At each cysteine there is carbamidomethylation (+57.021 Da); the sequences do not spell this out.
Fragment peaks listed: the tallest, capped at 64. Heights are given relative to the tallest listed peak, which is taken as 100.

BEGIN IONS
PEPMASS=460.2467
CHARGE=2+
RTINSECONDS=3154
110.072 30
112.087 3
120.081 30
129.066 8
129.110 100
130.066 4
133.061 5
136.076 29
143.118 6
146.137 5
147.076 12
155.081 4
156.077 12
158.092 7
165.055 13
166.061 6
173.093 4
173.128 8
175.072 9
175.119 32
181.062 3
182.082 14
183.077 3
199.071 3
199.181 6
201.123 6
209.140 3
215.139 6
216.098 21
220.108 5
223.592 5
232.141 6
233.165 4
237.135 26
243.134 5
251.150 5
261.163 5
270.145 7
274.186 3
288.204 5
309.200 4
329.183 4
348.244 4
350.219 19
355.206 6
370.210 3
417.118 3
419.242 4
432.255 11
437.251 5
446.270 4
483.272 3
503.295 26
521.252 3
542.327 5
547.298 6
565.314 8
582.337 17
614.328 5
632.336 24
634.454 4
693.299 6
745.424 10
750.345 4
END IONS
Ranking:
  SSLEASLGR (prob. 99%)
Modifications: none
Formula: C37H66N12O15
Mass error: +1.9 ppm
Bonds covered: 6 of 8
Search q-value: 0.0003
Order taken from the database: S6-L7
Ion assignments: {"Imm-R-NH3": 112.09, "a2": 147.08, "y1-NH3": 158.09, "b2": 175.07, "y1": 175.12, "y2": 232.14, "b3-H2O": 270.15, "int ASLG": 329.18, "y4": 432.26, "y5": 503.30, "y6-H2O": 614.33, "y6": 632.34, "y7": 745.42}

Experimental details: The sample comes from Homo sapiens. Sample conditions: material: brain tissue, entorhinal cortex; clinical group: Alzheimer's disease (Braak stage III-IV); extract: NAS-d3 chemical acetylation, unenriched peptides (global proteome and acetylome). Proteins were digested with trypsin. Which instrument and fragmentation? Q Exactive HF and HCD.